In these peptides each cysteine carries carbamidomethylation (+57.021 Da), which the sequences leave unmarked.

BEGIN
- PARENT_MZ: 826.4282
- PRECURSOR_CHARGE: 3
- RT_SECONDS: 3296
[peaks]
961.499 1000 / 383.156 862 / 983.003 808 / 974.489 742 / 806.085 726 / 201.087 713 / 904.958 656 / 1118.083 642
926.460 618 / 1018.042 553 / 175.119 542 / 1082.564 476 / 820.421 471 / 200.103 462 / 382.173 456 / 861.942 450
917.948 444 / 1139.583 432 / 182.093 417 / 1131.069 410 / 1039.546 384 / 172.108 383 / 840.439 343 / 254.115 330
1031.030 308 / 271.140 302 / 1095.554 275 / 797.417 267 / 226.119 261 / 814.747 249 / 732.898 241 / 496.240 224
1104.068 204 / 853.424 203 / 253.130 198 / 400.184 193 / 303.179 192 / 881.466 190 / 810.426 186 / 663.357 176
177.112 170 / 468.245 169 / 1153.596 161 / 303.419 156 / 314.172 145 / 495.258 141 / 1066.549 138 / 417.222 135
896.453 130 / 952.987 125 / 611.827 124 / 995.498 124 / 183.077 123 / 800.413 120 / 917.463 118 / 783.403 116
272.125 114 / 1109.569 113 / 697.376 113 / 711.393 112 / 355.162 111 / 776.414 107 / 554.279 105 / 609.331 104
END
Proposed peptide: QAAEILEEEAK(+43.01)RANAFFVNQR (confidence 90%)
Modified residues: carbamylation on K11; Theoretical neutral mass: 2476.2459 Da; Precursor mass error: +6.8 ppm; Share of listed intensity explained: 67%; Observed mass: 2476.263 Da
Fragment ions: 175.119 is y1 | 303.179 is y2 | 417.222 is y3 | 663.357 is y5 | 810.426 is y6 | 881.466 is y7 | 995.498 is y8 | 1066.549 is y9 | 611.827 is y10(2+) | 697.376 is y11(2+) | 732.898 is y12(2+) | 797.417 is y13(2+) | 861.942 is y14(2+) | 926.460 is y15(2+) | 983.003 is y16(2+) | 1039.546 is y17(2+) | 1104.068 is y18(2+) | 1139.583 is y19(2+) | 200.103 is b2 | 271.140 is b3 | 400.184 is b4 | 1031.030 is b18(2+) | 853.424 is y14-NH3(2+) | 917.463 is y15-H2O(2+) | 917.948 is y15-NH3(2+) | 974.489 is y16-NH3(2+) | 1095.554 is y18-NH3(2+) | 1131.069 is y19-NH3(2+) | 182.093 is b2-H2O | 183.077 is b2-NH3 | 253.130 is b3-H2O | 254.115 is b3-NH3 | 382.173 is b4-H2O | 383.156 is b4-NH3 | 495.258 is b5-H2O | 496.240 is b5-NH3 | 609.331 is b6-NH3 | 172.108 is a2 | 820.421 is prec-H2O(3+) | 201.087 is AE internal | 272.125 is AAE internal | 314.172 is AEI internal

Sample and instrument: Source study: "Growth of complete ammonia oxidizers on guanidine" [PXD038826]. The sample under study is from Candidatus Nitrospira inopinata. Proteins were digested with trypsin. Spectra were recorded on Q Exactive HF using HCD fragmentation.